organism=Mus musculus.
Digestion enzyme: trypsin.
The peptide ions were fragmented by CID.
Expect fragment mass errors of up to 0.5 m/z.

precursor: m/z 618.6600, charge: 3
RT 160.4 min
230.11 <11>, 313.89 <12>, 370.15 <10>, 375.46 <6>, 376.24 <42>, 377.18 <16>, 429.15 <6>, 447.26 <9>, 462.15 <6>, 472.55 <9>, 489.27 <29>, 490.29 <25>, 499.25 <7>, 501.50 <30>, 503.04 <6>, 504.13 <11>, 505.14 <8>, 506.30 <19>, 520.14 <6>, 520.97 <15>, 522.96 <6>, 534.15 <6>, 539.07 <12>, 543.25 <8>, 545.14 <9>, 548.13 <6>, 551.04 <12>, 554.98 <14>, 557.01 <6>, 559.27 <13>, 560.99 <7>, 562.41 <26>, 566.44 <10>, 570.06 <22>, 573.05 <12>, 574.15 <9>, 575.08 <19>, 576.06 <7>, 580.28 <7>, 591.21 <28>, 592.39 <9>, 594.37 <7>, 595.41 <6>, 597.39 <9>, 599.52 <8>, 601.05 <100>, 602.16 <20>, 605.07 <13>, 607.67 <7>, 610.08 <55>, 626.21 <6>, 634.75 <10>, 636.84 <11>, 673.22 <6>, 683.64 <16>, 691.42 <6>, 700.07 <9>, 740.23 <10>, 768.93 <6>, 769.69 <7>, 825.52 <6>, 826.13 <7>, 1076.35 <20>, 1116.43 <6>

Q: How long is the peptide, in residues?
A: It has 11 residues.

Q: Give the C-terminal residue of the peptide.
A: K (lysine).

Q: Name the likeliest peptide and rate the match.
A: (tmt)-IS(ph)MPDFDLHLK(tmt), probability 99%

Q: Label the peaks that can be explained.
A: 376.24: y(1) +K(tmt) | 489.27: y(2) +L | 313.89: y(3)^2+ +H | 501.50: y(6)^2+ +FDL | 1116.43: y(7) +D | 559.27: y(7)^2+ | 607.67: y(8)^2+ +P | 683.64: b(9)^2+ | 740.23: b(10)^2+ +L | 543.25: b(3)-H3PO4

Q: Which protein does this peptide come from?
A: AHNAK nucleoprotein (Ahnak, E9Q616), residues 2437 to 2447.

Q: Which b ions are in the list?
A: b9 and b10.